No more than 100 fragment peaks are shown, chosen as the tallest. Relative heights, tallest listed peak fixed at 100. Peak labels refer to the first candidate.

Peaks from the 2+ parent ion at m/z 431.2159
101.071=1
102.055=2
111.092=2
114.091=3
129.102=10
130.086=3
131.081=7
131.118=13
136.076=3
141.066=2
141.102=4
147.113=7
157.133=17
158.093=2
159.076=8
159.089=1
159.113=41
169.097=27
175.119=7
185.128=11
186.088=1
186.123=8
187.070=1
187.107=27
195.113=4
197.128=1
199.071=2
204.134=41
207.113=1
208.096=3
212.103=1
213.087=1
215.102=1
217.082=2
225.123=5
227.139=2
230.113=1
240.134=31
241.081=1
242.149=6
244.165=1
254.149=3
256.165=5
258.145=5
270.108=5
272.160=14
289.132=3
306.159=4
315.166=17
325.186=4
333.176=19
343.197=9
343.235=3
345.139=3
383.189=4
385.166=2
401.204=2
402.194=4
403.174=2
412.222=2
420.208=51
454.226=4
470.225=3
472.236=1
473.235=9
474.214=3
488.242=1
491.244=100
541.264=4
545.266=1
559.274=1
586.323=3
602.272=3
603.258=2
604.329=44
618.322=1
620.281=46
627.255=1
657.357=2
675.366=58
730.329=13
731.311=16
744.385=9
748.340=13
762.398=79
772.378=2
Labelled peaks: y1 (175.12), y2 (306.16), y4 (491.24), y5 (620.28), y6 (748.34), b2 (242.15), y1-NH3 (158.09), y2-NH3 (289.13), y3-H2O (402.19), y3-NH3 (403.17), y4-NH3 (474.21), y5-H2O (602.27), y5-NH3 (603.26), y6-H2O (730.33), y6-NH3 (731.31), b2-NH3 (225.12), a3 (343.20), Imm-Q (101.07), Imm-E (102.06)
Best candidate: LQEANMR, 99%
Chemical formula: C34H60N12O12S; Theoretical neutral mass: 860.4174 Da; Precursor mass error: -0.2 ppm; Share of listed intensity explained: 27%; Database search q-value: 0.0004; Measured neutral mass: 860.417 Da; Residues the ladder does not order: A4-N5

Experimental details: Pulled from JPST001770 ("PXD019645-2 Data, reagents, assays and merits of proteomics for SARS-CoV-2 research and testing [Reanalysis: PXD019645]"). Digestion enzyme: trypsin. Spectrometer: Orbitrap Fusion Lumos.